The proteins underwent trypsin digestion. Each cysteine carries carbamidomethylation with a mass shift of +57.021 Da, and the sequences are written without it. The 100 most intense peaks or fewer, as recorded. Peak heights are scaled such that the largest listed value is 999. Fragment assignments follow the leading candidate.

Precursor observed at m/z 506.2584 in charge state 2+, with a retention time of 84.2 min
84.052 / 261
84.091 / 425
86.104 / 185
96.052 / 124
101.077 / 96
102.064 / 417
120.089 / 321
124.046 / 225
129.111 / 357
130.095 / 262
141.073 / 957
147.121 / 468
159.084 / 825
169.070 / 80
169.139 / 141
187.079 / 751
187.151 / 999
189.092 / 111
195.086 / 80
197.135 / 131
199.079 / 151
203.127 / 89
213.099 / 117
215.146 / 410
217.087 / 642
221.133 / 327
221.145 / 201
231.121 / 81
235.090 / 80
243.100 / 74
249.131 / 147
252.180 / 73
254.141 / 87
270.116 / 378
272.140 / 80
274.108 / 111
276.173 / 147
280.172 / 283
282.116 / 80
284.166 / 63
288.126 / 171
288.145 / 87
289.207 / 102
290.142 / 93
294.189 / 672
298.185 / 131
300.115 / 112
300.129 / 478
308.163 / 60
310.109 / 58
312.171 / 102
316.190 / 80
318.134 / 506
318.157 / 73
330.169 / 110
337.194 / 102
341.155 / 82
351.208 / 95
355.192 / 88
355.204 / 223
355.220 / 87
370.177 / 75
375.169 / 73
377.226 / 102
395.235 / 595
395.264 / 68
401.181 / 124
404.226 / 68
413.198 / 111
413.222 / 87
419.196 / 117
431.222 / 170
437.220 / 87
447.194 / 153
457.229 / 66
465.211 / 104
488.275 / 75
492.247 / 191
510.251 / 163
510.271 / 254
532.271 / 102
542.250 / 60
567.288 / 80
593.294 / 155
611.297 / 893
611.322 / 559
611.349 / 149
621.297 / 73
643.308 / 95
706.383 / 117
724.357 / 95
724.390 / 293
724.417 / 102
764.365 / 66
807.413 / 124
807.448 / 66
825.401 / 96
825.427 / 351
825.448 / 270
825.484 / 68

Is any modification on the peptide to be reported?
No, nothing to report.

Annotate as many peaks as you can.
187.08 b2, 270.12 b3-H2O, 276.17 y2-H2O, 288.13 b3, 294.19 y2, 300.12 internal-TDT-H2O, 316.19 internal-TLT, 318.13 internal-TDT, 330.17 internal-LTD, 377.23 y3-H2O, 395.24 y3, 404.23 y7-H2O²⁺, 413.22 y7²⁺, 431.22 internal-TLTD, 492.25 y4-H2O, 510.25 y4, 593.29 y5-H2O, 611.30 y5, 706.38 y6-H2O, 724.39 y6, 807.41 y7-H2O, 825.43 y7

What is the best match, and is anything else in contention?
1) GETLTDTFK | 99%

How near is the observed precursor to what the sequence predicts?
The error is +10.1 ppm, given a calculated m/z of 506.2533.